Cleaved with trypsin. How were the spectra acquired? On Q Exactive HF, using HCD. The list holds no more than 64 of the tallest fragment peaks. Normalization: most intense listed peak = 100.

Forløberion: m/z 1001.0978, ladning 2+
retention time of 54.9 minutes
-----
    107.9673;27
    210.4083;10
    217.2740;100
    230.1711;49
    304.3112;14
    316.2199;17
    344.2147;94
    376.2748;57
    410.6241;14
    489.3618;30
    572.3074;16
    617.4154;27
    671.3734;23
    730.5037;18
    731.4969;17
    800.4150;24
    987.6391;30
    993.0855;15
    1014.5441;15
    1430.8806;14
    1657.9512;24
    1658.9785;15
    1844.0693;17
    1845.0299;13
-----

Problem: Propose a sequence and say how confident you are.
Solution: (tmt)-NPMVETLGTVLQLK(tmt) (99%)

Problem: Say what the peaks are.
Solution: 230.1711 whole tag, 316.2199 a1, 344.2147 b1, 376.2748 y1, 489.3618 y2, 572.3074 b3, 617.4154 y3, 671.3734 b4, 730.5037 y4, 800.4150 b5, 987.6391 y7, 1014.5441 b7, 1657.9512 y13

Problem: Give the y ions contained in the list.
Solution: y1, y2, y3, y4, y7 and y13.

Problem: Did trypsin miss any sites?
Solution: None.

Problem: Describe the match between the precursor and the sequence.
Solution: Computed m/z 1001.0946, giving +3.2 ppm error.

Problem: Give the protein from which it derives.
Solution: Tyrosine-protein phosphatase non-receptor type 11 (Ptpn11, P41499), residues 200 to 213.